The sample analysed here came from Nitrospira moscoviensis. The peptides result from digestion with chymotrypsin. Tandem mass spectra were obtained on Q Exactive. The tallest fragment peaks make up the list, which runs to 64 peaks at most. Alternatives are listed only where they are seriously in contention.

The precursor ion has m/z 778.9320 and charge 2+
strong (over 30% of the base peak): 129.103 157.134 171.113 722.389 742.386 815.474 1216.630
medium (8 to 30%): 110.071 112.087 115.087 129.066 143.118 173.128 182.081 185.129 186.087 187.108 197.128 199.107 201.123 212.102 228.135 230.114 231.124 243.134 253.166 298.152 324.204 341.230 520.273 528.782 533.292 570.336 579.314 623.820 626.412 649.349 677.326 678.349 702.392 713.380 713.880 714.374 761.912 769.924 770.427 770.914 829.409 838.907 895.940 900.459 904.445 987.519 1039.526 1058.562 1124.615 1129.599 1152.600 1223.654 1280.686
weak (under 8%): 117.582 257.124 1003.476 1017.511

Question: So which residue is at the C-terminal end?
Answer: Leucine or isoleucine, L/I.

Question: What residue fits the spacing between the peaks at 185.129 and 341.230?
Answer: Peak-to-peak difference 156.101; matches arginine (R), residue mass 156.101.

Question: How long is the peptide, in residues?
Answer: 16 residues long.

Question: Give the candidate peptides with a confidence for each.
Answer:
  ALRSAAGDSARLAGQL, 99%

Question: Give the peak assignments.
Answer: b(8)+ = 742.386 | y(8)+ = 815.474 | y(13)+ = 1216.630 | a(2)+ = 157.134 | b(3)+ = 341.230 | b(2)+ = 185.129 | b(11)-NH3+ = 1039.526 | y(10)+ = 987.519 | y(11)+ = 1058.562 | internal SAA = 230.114 | internal GQ = 186.087 | b(15)++ M+1 = 713.880 | b(11)-NH3++ = 520.273 | b(11)++ = 528.782 | imm R-NH3 = 112.087 | b(3)-NH3+ = 324.204 | y(2)-NH3+ = 243.134 | p-H2O++ M+1 = 770.427 | b(10)+ = 900.459 | internal SAA-H2O = 212.102 | p-H2O++ = 769.924 | y(12)+ = 1129.599 | b(13)-NH3+ = 1223.654 | b(15)++ = 713.380 | internal AG = 129.066 | b(14)++ = 649.349 | b(6)+ = 570.336 | internal AGQ = 257.124